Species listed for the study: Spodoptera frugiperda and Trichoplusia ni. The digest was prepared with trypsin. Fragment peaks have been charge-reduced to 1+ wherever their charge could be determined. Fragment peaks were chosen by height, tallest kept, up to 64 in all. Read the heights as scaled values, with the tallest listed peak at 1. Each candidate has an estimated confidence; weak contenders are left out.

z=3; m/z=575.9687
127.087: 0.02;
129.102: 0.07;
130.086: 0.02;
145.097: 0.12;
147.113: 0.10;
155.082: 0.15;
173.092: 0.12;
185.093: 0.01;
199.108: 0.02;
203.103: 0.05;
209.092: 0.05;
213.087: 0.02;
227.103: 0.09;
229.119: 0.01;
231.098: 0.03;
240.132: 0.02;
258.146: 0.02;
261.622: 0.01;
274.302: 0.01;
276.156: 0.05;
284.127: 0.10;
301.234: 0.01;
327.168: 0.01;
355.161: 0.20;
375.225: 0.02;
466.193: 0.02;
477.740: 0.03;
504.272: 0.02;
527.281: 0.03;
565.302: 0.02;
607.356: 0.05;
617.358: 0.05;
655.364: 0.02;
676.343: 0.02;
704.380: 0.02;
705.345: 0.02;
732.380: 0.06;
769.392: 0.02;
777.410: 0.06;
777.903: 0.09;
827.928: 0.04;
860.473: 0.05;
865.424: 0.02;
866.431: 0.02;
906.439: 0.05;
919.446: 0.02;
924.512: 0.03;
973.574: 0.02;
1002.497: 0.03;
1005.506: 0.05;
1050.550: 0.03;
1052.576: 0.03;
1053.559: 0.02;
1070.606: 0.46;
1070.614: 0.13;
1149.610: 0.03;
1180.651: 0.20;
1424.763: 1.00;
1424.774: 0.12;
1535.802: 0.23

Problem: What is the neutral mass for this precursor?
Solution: The value is 1724.884 Da, the product of (m/z − 1.00728) and 3.

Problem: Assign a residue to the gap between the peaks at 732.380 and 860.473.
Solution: The residue matching the gap of 128.093 is lysine (K), residue mass 128.095.

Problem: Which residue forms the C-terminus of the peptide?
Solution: The residue is lysine (K).

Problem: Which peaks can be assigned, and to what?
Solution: 147.113 (y1 +K) | 276.156 (y2 +E) | 375.225 (y3 +V) | 504.272 (y4 +E) | 617.358 (y5 +I) | 732.380 (y6 +D) | 860.473 (y7 +K) | 973.574 (y8 +I) | 1070.606 (y9 +P) | 1424.763 (y12 +PEQ) | 777.410 (y13^2 +E) | 827.928 (y14^2 +T) | 173.092 (b2 +AT) | 866.431 (b8) | 676.343 (b12^2) | 129.102 (y1-18) | 130.086 (y1-17) | 258.146 (y2-18) | 1180.651 (y10-18) | 655.364 (y11-18^2) | 704.380 (y12-17^2) | 1535.802 (y13-18) | 155.082 (b2-18) | 284.127 (b3-18) | 145.097 (a2) | 199.108 (int EP-28) | 203.103 (int TE-28) | 209.092 (int EP-18) | 213.087 (int TE-18) | 227.103 (int EP) | 229.119 (int DI) | 231.098 (int TE) | 355.161 (int PEQ) | 565.302 (int PEQPI)

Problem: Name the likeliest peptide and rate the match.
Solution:
1. ATEPEQPIKDIEVEK (0.99)

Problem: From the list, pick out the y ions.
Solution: y1, y2, y3, y4, y5, y6, y7, y8, y9, y12, y13 and y14.

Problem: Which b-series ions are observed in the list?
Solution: b2, b8 and b12.

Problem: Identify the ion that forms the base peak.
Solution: Peak at m/z 1424.763, assigned y12: the last 12 residues (PEQPIKDIEVEK), charge 1+.

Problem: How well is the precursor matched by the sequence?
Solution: The error is +0.6 ppm, given a calculated m/z of 575.9684.